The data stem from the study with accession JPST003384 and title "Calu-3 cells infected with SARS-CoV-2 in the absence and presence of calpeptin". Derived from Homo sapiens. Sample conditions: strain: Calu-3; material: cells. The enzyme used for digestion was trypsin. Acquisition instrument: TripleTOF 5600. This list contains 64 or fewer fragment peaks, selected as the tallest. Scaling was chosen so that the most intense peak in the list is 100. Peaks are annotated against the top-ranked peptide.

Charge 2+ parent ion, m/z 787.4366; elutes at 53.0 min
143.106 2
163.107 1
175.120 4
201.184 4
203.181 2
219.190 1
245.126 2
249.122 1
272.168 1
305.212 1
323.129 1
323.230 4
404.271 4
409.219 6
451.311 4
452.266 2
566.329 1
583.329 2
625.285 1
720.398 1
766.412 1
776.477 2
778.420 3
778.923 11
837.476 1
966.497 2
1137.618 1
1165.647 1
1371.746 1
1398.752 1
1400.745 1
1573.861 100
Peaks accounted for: {"175.120": "y1", "409.219": "y3", "625.285": "y5", "966.497": "y8", "1165.647": "b7", "583.329": "b7^2+", "245.126": "y2-NH3", "720.398": "b3-NH3", "778.420": "precursor-H2O^2+", "778.923": "precursor-NH3^2+", "1573.861": "precursor", "305.212": "intact tag"}
Interpretation: [+304.2054]-FRELVSEFSR, probability 0.90
Mods: an iTRAQ 8-plex tag on the N-terminus | Formula: C64[13C]7H112N19[15N]O20 | Share of listed intensity explained: 78% | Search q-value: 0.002 | From protein: Receptor tyrosine-protein kinase erbB-2 (ERBB2, P04626) | Residues: 969-978 | Taxon: Homo sapiens | Observed mass: 1572.859 Da | Residues the ladder does not order: F1-R2, E3-V5, S6-E7, F8-S9